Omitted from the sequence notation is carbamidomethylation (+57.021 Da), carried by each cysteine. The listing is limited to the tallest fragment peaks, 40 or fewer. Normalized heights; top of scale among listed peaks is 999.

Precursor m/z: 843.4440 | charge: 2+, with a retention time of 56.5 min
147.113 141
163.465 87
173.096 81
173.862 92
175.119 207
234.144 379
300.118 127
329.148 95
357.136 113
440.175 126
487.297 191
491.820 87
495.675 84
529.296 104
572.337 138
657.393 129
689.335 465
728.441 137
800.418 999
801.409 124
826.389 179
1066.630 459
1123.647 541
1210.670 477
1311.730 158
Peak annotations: 147.113 y1; 234.144 y2; 572.337 y5; 728.441 y6; 1066.630 y9; 1123.647 y10; 1210.670 y11; 1311.730 y12; 300.118 b3-H2O; 357.136 b4-H2O
Best match: ESTGTSGPLQRPQLSK (99%)
Mods: none
Chemical formula: C70H120N22O26
Mass error: -0.6 ppm
From protein: Non-homologous end-joining factor 1 (NHEJ1, Q9H9Q4)
Species: Homo sapiens
Precursor neutral mass: 1684.873 Da
Order not shown by the fragments: E1-G4, P8-Q10, P12-L14

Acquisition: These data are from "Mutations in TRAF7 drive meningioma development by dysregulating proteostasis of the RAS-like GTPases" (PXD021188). The analysed material came from Homo sapiens. The study asks how loss of the E3 ubiquitin ligase TRAF7, mutated in meningioma, rewires the proteome of primary meningeal cells. These shotgun proteome runs likely compare TRAF7 knockdown (shTRAF7) with GFP control knockdown (shGFP), in triplicate. Conditions of this sample: material: primary meningeal cells; extract: tryptic digest, total proteome. Enzyme used for proteolysis: trypsin. MS/MS acquired on Q Exactive HF.